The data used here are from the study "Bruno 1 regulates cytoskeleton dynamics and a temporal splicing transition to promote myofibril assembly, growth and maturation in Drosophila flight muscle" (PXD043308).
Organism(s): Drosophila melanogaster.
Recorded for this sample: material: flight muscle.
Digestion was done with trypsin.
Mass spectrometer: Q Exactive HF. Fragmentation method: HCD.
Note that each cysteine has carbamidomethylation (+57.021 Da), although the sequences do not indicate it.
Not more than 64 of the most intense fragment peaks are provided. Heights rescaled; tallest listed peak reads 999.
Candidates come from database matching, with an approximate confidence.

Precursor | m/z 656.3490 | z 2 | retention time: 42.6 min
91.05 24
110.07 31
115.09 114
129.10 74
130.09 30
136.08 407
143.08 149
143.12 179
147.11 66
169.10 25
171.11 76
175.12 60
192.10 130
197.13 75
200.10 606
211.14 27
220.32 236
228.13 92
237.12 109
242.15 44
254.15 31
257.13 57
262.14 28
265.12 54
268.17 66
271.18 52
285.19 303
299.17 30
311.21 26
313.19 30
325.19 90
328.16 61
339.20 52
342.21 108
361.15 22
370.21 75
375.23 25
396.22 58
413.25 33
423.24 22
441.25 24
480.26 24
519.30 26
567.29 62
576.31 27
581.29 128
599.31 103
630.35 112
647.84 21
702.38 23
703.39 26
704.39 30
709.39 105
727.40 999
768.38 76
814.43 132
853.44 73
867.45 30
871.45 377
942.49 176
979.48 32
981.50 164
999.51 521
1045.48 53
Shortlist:
  AAGLGAGSPPGTLDK 0.99
Modifications: none | Molecular formula: C56H94N16O20 | Calculated mass: 1310.6830 Da | Mass error: +0.3 ppm | Neutral mass: 1310.683 Da | Order taken from the database: P10-T12
Fragment ions:
115.09	a2
129.10	y1-H2O
130.09	y1-NH3
143.08	b2
143.12	int. GL-CO
147.11	y1
171.11	int. GL
200.10	b3
228.13	int. GLG
242.15	int. AGL
262.14	y2
285.19	a4
299.17	int. AGLG
313.19	b4
342.21	a5
370.21	b5
375.23	y3
413.25	a6
423.24	b6-H2O
441.25	b6
480.26	b7-H2O
567.29	b8-H2O
576.31	y13-H2O^2
581.29	int. PPGTLD
630.35	y6
647.84	precursor-NH3^2
709.39	y7-H2O
727.40	y7
814.43	y8
853.44	y9-H2O
871.45	y9
942.49	y10
981.50	y11-H2O
999.51	y11